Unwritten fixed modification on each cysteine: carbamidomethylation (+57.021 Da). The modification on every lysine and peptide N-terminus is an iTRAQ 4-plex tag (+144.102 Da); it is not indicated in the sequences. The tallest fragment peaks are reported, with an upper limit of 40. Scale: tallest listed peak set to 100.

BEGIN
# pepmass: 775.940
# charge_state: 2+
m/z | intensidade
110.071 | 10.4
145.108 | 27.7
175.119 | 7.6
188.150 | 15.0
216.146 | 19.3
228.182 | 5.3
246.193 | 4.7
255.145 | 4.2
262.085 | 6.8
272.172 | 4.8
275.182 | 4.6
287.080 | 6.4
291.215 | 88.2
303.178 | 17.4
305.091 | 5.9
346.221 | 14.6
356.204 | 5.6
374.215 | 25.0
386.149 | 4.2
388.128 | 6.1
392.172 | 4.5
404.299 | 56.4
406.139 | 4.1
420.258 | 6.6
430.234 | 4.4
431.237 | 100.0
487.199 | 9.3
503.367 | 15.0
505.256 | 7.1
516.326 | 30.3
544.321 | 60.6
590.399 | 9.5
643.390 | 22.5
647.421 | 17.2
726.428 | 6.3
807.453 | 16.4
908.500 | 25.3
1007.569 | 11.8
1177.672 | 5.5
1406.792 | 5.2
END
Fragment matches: y(1) +K at 291.215; y(2) +L at 404.299; y(3) +V at 503.367; y(4) +S at 590.399; y(5) +G at 647.421; y(6) +C at 807.453; y(7) +T at 908.500; y(8) +V at 1007.569; y(10) +GL at 1177.672; b(1) +A at 216.146; b(2) +S at 303.178; b(3) +A at 374.215; b(4) +G at 431.237; b(5) +L at 544.321; b(6) +V at 643.390; b(3)-H2O at 356.204; b(7)-H2O at 726.428; a(1) at 188.150; a(2) at 275.182; a(3) at 346.221; a(5) at 516.326; internal-TC at 262.085; internal-CGS-H2O at 287.080; internal-CGS at 305.091; internal-TCGS at 406.139; whole tag at 145.108
Match: ASAGLVTCGSVLK
Confidence: very high, 99%
Not ruled out: n/a
Mods: only the fixed ones; Monoisotopic mass: 1549.8741 Da; Intensity explained: 88%; Bond coverage: 12 of 12; Neutral mass: 1549.865 Da

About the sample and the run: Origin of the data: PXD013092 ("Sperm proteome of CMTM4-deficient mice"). The sample comes from Mus musculus. Sample details: material: sperm; itraq mix: Cmtm4 knockout and wild type. Enzyme used for proteolysis: trypsin. MS used: Q Exactive.